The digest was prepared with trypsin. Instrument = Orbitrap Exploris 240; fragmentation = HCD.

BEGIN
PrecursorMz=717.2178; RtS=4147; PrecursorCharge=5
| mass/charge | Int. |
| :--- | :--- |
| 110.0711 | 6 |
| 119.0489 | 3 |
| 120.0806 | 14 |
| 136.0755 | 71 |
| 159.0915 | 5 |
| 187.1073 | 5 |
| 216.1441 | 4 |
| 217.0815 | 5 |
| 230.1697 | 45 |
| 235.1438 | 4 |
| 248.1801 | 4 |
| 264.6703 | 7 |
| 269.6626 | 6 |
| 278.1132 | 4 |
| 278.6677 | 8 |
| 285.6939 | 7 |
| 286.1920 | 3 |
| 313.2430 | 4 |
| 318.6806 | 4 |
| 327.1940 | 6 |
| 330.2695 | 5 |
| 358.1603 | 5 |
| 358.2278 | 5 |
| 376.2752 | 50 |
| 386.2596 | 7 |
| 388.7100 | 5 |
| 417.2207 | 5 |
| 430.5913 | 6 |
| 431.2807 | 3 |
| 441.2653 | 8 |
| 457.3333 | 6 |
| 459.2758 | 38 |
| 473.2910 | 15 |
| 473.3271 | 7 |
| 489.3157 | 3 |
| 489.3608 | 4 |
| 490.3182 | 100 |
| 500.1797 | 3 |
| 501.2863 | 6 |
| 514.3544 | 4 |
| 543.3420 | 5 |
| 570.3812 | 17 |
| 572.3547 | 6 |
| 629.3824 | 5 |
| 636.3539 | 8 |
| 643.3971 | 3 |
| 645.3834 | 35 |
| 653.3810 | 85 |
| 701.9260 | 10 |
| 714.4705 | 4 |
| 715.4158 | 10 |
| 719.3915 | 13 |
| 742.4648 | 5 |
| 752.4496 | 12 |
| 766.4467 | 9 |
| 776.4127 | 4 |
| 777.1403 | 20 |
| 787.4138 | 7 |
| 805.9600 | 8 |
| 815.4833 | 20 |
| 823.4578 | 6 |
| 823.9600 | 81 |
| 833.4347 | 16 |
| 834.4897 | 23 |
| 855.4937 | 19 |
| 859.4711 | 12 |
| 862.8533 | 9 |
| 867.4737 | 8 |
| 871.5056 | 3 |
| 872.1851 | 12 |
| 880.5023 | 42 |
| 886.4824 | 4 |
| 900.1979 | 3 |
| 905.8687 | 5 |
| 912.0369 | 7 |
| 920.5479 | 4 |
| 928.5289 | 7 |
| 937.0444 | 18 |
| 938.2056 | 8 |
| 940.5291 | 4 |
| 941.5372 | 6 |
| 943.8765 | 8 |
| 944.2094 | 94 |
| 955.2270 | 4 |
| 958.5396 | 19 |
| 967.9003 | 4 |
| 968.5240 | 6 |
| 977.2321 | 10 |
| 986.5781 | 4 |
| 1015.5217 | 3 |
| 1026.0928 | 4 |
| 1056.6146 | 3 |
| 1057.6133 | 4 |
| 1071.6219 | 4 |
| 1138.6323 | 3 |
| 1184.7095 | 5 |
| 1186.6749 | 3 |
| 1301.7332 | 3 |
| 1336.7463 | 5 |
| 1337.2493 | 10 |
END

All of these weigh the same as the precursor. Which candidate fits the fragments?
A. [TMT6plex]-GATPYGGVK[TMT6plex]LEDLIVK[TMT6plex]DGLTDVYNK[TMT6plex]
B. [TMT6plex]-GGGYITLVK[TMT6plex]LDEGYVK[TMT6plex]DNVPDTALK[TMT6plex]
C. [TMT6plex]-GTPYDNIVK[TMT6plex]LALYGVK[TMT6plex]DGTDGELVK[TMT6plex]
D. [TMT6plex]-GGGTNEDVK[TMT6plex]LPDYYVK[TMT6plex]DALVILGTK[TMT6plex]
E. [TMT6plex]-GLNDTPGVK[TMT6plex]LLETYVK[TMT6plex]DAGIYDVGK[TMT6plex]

Choice A ([TMT6plex]-GATPYGGVK[TMT6plex]LEDLIVK[TMT6plex]DGLTDVYNK[TMT6plex]). The matched b and y ions number 32 for A, 2 for B, 1 for C, 3 for D and 3 for E.

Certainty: 99%
Fragment annotation:
immonium Y	136.0755
TD internal	217.0815
intact tag	230.1697
YN internal	278.1132
y3-NH3^2+	318.6806
y3^2+	327.1940
LED internal	358.1603
b2	358.2278
y1	376.2752
a3	431.2807
b3-H2O	441.2653
VK[TMT6plex] internal	457.3333
b3	459.2758
y2-NH3	473.2910
y2	490.3182
GVK[TMT6plex] internal	514.3544
VK[TMT6plex]DG internal	629.3824
y3-NH3	636.3539
K[TMT6plex]DGL internal	643.3971
b9^2+	645.3834
y3	653.3810
b10^2+	701.9260
K[TMT6plex]LED internal	715.4158
b5	719.3915
y4	752.4496
b11^2+	766.4467
b6	776.4127
b16^3+	777.1403
y10^2+	805.9600
b17^3+	815.4833
b12^2+	823.9600
b7	833.4347
b18^3+	834.4897
y11^2+	855.4937
y5	867.4737
b19^3+	872.1851
b13^2+	880.5023
b20^3+	905.8687
y12^2+	912.0369
b14-NH3^2+	928.5289
b14^2+	937.0444
b21^3+	944.2094
y20^3+	955.2270
y6	968.5240
b22^3+	977.2321
b15^2+	986.5781
y14^2+	1026.0928
y8	1138.6323